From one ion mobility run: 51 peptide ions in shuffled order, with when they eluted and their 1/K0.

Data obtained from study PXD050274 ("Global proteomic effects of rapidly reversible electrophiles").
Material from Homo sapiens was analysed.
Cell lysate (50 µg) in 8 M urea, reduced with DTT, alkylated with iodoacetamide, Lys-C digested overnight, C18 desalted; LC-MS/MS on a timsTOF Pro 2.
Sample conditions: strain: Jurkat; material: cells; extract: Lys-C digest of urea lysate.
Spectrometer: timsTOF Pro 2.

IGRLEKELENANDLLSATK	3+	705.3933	33.9	0.919
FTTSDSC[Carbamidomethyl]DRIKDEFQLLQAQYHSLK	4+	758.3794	38.0	0.981
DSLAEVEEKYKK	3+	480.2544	23.2	0.746
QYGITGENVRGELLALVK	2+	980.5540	40.2	1.210
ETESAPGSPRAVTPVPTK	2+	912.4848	21.0	1.122
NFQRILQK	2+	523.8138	22.0	0.861
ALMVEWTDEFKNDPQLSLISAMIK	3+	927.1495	51.4	1.139
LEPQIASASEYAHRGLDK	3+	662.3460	26.4	0.913
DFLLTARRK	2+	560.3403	23.4	0.913
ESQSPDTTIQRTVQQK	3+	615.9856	21.2	0.870
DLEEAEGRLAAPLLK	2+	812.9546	35.5	1.130
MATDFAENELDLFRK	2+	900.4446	38.7	1.156
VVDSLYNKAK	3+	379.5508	18.8	0.719
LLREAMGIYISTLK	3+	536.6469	37.6	0.832
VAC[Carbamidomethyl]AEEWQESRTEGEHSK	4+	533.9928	18.4	0.801
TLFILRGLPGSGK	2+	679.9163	37.2	0.992
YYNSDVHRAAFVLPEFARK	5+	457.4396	30.9	0.787
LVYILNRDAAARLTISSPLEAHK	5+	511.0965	34.7	0.859
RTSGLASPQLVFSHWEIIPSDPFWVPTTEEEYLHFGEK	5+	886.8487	49.1	1.126
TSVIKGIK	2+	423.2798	18.4	0.802
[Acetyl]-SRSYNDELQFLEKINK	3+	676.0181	36.9	0.927
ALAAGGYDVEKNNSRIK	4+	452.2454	20.4	0.771
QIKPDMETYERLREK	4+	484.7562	23.5	0.758
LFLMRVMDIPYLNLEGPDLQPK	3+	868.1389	50.4	0.984
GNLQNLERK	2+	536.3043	17.1	0.864
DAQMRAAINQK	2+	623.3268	17.1	0.950
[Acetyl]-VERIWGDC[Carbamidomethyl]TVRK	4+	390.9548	21.4	0.725
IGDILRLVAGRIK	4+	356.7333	37.1	0.710
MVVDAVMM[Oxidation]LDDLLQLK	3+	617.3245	53.9	0.897
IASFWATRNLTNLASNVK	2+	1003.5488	38.1	1.260
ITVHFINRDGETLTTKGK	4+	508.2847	24.3	0.792
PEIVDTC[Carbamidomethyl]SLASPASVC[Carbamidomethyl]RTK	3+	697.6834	28.2	0.985
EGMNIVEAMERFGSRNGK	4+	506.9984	37.5	0.778
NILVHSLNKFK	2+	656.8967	25.4	1.018
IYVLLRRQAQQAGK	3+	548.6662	22.4	0.837
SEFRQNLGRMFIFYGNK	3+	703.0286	35.8	0.910
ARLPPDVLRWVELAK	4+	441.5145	39.8	0.791
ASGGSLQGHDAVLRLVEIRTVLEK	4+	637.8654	36.8	0.873
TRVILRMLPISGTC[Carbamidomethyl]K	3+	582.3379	30.7	0.848
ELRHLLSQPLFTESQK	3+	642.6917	31.2	0.866
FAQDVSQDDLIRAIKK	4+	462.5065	29.8	0.729
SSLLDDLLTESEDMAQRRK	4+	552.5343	43.9	0.808
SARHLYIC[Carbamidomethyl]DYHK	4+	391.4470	18.5	0.712
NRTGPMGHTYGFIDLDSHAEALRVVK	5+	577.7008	31.7	0.861
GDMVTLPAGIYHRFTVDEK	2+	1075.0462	35.8	1.205
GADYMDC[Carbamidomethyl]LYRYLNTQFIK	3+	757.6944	47.6	0.925
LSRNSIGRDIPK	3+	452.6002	19.3	0.797
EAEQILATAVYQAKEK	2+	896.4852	31.0	1.204
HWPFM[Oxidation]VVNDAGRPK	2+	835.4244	28.1	1.132
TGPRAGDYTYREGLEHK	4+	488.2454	18.7	0.763
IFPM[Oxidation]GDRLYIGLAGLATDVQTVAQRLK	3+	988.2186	51.3	1.241